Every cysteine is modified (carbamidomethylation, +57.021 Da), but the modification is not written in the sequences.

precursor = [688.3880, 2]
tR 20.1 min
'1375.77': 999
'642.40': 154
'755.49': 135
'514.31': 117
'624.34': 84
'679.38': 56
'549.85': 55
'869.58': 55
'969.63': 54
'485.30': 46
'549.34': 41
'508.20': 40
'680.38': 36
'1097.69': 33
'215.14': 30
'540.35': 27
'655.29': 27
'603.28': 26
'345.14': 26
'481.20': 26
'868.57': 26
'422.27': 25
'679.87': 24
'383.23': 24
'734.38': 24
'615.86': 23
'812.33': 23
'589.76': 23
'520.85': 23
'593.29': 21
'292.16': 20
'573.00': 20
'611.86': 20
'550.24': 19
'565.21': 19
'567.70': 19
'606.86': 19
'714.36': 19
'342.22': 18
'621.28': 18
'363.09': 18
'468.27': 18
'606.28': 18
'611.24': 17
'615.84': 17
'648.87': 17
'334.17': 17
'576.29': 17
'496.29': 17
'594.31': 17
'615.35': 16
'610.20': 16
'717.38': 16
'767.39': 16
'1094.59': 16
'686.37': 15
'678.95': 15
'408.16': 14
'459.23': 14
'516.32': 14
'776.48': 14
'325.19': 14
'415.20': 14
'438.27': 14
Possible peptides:
- YDGATLIKPNRK [firm, 99%]
Modifications: none | Calculated monoisotopic mass: 1374.7619 Da | Share of listed intensity explained: 67% | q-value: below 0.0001 | Measured neutral mass: 1374.761 Da | Order not shown by the fragments: G3-A4, P9-R11
Annotated peaks: y4 = 514.31; y5 = 642.40; y6 = 755.49; y7 = 868.57; y8 = 969.63; y10 = 1097.69; y10++ = 549.34; y11++ = 606.86; b5 = 508.20; b6 = 621.28; b7 = 734.38; b11++ = 615.35; y10-H2O++ = 540.35; b6-H2O = 603.28; a6 = 593.29; precursor-H2O++ = 679.38; precursor-NH3++ = 679.87; precursor = 1375.77; int DGAT = 345.14; y10++ 13C = 549.85

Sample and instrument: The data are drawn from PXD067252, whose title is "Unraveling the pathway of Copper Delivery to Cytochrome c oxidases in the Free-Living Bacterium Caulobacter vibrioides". Material from Caulobacter vibrioides NA1000 was analysed. The sample: strain: NA1000; material: whole cells. The digesting enzyme was trypsin. Recorded on timsTOF Pro.